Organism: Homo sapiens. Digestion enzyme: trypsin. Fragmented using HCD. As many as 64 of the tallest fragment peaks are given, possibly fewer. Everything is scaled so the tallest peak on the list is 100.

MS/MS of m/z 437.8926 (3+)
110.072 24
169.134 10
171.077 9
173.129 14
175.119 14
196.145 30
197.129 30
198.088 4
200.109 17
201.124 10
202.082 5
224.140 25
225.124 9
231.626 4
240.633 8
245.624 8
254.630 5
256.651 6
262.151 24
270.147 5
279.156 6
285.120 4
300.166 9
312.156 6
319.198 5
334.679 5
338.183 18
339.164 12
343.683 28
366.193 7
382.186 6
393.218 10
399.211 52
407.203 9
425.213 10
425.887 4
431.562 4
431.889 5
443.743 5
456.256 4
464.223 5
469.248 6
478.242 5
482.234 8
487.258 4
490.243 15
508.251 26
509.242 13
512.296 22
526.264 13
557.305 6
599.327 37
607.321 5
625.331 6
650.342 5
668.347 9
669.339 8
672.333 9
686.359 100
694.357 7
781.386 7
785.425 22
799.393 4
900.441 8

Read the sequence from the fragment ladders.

Precursor (3+) at m/z 437.8926: neutral mass 1310.656 Da.

Beginning at water plus a proton (19.018), read the y ions from the C-terminus:
y1 175.119: +156.101 = R
y2 262.151: +87.032 = S
y3 399.211: +137.060 = H
y4 512.296: +113.085 = L/I
y5 599.327: +87.031 = S
y6 686.359: +87.032 = S
y7 785.425: +99.066 = V
MH+ minus the last y ion: 526.24 = an unassigned stretch

From the N-terminus, the b series, with one proton (1.007) as its origin:
b(n) 225.124: +224.117 = an unassigned stretch
b(n) 339.164: +114.040 = N

Between the cleavages of b 339.164 and y 785.425, by the precursor mass: 188.08 = a gap (could be G + M, or S + T, in either order)

Sequence with mass gaps: [gap 224.117]N[gap 188.08]VSSLHSR. L = Leu or Ile.

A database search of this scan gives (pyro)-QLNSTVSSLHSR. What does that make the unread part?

- (pyro)-QL: calculated 224.116, observed 224.117
- ST: calculated 188.080, observed 188.08
The whole peptide comes to 1310.658 Da, against 1310.656 measured.

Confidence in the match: 99%
Fragment assignments: 110.07 (imm(H)) | 173.13 (TV-CO internal) | 175.12 (y1) | 197.13 (a2) | 200.11 (y3(2+)) | 201.12 (TV internal) | 202.08 (NS internal) | 225.12 (b2) | 256.65 (y4(2+)) | 262.15 (y2) | 300.17 (y5(2+)) | 334.68 (y6-H2O(2+)) | 338.18 (SLH internal) | 339.16 (b3) | 343.68 (y6(2+)) | 382.19 (y3-NH3) | 393.22 (y7(2+)) | 399.21 (y3) | 425.21 (SSLH internal) | 431.89 (precursor-H2O(3+)) | 443.74 (y8(2+)) | 487.26 (y9(2+)) | 512.30 (y4) | 599.33 (y5) | 668.35 (y6-H2O) | 669.34 (y6-NH3) | 686.36 (y6) | 785.43 (y7)